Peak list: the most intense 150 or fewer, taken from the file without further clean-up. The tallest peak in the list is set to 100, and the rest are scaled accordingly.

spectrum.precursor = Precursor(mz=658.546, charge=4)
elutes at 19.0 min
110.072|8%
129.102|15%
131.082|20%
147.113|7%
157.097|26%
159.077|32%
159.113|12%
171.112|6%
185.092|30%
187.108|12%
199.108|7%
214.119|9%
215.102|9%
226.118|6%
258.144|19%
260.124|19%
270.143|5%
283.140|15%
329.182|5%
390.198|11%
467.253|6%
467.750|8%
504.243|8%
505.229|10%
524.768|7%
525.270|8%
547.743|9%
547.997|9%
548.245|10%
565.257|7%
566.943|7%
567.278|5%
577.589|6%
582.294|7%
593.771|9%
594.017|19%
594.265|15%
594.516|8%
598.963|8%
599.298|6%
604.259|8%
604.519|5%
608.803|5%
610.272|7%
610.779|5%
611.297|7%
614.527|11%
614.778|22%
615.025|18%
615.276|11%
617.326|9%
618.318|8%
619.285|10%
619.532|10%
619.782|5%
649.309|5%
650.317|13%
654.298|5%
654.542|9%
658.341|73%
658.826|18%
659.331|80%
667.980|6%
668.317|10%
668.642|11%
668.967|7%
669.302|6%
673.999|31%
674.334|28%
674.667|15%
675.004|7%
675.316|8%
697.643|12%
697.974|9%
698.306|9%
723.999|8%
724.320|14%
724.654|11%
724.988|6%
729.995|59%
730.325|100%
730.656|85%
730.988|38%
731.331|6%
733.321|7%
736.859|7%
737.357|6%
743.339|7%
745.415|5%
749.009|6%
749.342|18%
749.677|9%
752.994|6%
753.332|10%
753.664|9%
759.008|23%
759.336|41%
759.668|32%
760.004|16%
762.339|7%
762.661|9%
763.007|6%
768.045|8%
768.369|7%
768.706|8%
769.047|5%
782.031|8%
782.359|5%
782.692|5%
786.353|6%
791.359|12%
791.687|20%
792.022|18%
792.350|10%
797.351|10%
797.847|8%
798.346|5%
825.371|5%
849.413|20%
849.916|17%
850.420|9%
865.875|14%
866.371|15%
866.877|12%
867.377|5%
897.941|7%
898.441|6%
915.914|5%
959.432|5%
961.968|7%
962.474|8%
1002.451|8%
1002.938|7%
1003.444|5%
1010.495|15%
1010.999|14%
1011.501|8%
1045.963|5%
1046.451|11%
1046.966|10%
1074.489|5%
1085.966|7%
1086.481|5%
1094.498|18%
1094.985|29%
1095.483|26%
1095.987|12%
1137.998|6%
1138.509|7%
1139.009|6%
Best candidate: SATPSPSSSVHEDEGDDTSKINGGEK (almost certain)
Molecular formula: C105H167N31O48; Calculated monoisotopic mass: 2630.1580 Da; Observed mass: 2630.155 Da; Order taken from the database: S1-A2, S8-V10, E12-D13, E14-D16, T18-S19, G23-E25
Assigned peaks: y1 +K at 147.11; y4 +GGE at 390.20; y5 +N at 504.24; y6 +I at 617.33; y7 +K at 745.42; y9 2+ +TS at 467.25; y10 2+ +D at 524.77; y13 2+ +EGD at 675.32; y15 2+ +ED at 797.35; y16 2+ +H at 865.88; y16 3+ at 577.59; y19 2+ +SSV at 1002.45; y19 3+ at 668.64; y20 2+ +S at 1045.96; y20 3+ at 697.64; y21 2+ +P at 1094.50; y21 3+ at 730.00; y22 2+ +S at 1138.00; y22 3+ at 759.01; y23 3+ +P at 791.36; y23 4+ at 593.77; b2 +SA at 159.08; b3 +T at 260.12; y1-H2O at 129.10; y2-H2O at 258.14; y14-NH3 2+ at 724.32; y21-NH3 2+ at 1085.97; a2 at 131.08; precursor-NH3 4+ at 654.30; ATP internal at 270.14; immonium H at 110.07; y10 2+ iso1 at 525.27; y23 4+ iso1 at 594.02; y23 4+ iso2 at 594.27; y23 4+ iso3 at 594.52; y20 3+ iso1 at 697.97; y20 3+ iso2 at 698.31; y21 3+ iso1 at 730.33; y21 3+ iso2 at 730.66; y21 3+ iso3 at 730.99; y22 3+ iso1 at 759.34; y22 3+ iso2 at 759.67; y22 3+ iso3 at 760.00; y23 3+ iso1 at 791.69; y23 3+ iso2 at 792.02; y23 3+ iso3 at 792.35; y15 2+ iso1 at 797.85; y15 2+ iso2 at 798.35; y16 2+ iso1 at 866.37; y16 2+ iso2 at 866.88; y16 2+ iso3 at 867.38; y22 2+ iso1 at 1138.51; y22 2+ iso2 at 1139.01

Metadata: Recorded for this sample: run type: standard. Ions fragmented via HCD. Origin: chemical peptide synthesis.